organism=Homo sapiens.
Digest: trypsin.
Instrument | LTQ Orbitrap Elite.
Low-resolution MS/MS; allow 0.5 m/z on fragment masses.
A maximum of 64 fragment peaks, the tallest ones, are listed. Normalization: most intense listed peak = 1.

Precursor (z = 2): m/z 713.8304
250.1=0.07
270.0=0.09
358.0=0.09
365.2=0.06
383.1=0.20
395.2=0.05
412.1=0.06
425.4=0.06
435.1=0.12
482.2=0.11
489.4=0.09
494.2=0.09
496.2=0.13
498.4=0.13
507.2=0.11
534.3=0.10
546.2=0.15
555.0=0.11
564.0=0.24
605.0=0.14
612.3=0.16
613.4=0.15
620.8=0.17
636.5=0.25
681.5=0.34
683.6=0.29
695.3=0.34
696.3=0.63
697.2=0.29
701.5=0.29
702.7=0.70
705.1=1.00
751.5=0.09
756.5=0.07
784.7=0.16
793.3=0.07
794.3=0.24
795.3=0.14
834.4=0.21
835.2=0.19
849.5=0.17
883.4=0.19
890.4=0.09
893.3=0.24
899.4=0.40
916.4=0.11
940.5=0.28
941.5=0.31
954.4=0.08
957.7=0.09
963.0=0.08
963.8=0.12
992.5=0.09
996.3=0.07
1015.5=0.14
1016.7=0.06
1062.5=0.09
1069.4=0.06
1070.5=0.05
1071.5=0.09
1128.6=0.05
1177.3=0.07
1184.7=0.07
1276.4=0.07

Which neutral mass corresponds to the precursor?
1425.646 Da, where the mass equals 2 times (m/z − 1.00728).

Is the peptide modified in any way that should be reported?
Yes. What should be reported: a SILAC label on K12.

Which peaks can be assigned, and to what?
250.1 -> y2, 358.0 -> b4, 365.2 -> y3, 494.2 -> y4, 705.1 -> parent-H2O++, 794.3 -> y6, 795.3 -> y6 iso1, 916.4 -> b8-NH3, 941.5 -> y7, 1062.5 -> b9, 1069.4 -> y8, 1070.5 -> y8 iso1, 1177.3 -> b10, 1184.7 -> y9, 1276.4 -> b11

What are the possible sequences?
GGQDQFNWEDVK[Label:2H(4)]
Confidence: 0.99
Other contenders: none in contention

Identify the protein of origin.
Multiple myeloma tumor-associated protein 2 (MMTAG2, Q9BU76), residues 11 to 22.

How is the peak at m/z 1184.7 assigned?
The peak at m/z 1184.7 is y9: the last 9 residues (DQFNWEDVK), charge 1+.

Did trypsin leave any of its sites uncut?
There are none.